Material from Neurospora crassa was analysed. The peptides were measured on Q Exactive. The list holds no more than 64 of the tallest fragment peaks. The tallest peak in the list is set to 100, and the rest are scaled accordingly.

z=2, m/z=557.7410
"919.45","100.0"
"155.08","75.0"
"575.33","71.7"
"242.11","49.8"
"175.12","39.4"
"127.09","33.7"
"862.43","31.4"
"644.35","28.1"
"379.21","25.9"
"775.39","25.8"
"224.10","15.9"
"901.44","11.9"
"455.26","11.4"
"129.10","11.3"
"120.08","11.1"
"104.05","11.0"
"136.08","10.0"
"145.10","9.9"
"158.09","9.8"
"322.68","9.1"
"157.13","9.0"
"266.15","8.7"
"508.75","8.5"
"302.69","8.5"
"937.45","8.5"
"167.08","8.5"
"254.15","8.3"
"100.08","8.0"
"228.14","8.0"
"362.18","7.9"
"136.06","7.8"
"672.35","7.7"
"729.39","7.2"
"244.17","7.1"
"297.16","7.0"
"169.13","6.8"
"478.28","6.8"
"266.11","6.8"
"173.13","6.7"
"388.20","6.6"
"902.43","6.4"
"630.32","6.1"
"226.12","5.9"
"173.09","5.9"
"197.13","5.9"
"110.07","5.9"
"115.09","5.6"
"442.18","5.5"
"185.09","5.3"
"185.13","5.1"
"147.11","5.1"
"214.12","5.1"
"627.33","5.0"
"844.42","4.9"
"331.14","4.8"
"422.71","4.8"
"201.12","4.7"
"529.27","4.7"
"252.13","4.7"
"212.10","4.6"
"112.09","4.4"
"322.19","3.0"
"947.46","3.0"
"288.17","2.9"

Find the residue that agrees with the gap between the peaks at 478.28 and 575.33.
The separation is 97.05, consistent with proline (P) at residue mass 97.05.

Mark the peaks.
| m/z | ion |
|---|---|
| 175.12 | y1 +R |
| 322.19 | y2 +F |
| 379.21 | y3 +G |
| 478.28 | y4 +V |
| 575.33 | y5 +P |
| 288.17 | y5++ |
| 155.08 | b2 +PG |
| 242.11 | b3 +S |
| 158.09 | y1-NH3 |
| 362.18 | y3-NH3 |
| 644.35 | y6-H3PO4 |
| 322.68 | y6-H3PO4++ |
| 775.39 | y7-H3PO4 |
| 388.20 | y7-H3PO4++ |
| 862.43 | y8-H3PO4 |
| 919.45 | y9-H3PO4 |
| 224.10 | b3-H2O |
| 442.18 | b5-H3PO4 |
| 127.09 | a2 |
| 214.12 | a3 |
| 508.75 | precursor-H3PO4++ |
| 169.13 | int. PV-CO |
| 197.13 | int. PV |
| 254.15 | int. PVG |
| 104.05 | imm M |
| 112.09 | imm R-NH3 |
| 120.08 | imm F |

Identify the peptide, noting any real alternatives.
* PGSMS[Phospho]PVGFR (99%)

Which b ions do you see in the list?
b2 and b3.